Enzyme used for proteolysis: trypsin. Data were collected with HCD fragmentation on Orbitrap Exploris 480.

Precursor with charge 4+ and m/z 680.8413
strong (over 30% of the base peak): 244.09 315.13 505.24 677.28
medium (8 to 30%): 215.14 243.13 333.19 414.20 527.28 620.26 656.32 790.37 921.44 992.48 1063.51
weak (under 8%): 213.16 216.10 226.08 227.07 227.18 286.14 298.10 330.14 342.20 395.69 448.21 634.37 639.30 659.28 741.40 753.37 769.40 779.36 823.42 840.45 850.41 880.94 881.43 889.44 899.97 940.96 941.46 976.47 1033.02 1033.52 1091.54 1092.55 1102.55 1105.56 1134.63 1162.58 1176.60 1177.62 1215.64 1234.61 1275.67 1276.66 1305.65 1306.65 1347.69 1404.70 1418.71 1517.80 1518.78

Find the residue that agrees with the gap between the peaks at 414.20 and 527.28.
With a residue mass of 113.08, leucine or isoleucine (L/I) matches the gap of 113.08.

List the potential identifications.
1) NEAVIEIAGDDAVAHIAAAVLGDGDTGR	99%

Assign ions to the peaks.
213.16 = int(VI), 215.14 = int(IE-CO), 216.10 = a_2, 226.08 = b_2-H2O, 227.07 = b_2-NH3, 243.13 = int(IE), 244.09 = b_2, 286.14 = int(DAV), 298.10 = b_3-NH3, 315.13 = b_3, 330.14 = y_7-H2O++, 333.19 = y_3, 342.20 = int(VIE), 395.69 = y_8++, 414.20 = b_4, 448.21 = y_4, 505.24 = y_5, 527.28 = b_5, 620.26 = y_6, 639.30 = b_6-NH3, 656.32 = b_6, 659.28 = y_7-H2O, 677.28 = y_7, 769.40 = b_7, 790.37 = y_8, 823.42 = b_8-NH3, 840.45 = b_8, 880.94 = b_18++, 889.44 = y_9, 940.96 = y_20++, 941.46 = y_20++ isotope, 976.47 = y_21++, 1033.02 = y_22++, 1033.52 = y_22++ isotope, 1102.55 = y_12, 1215.64 = y_13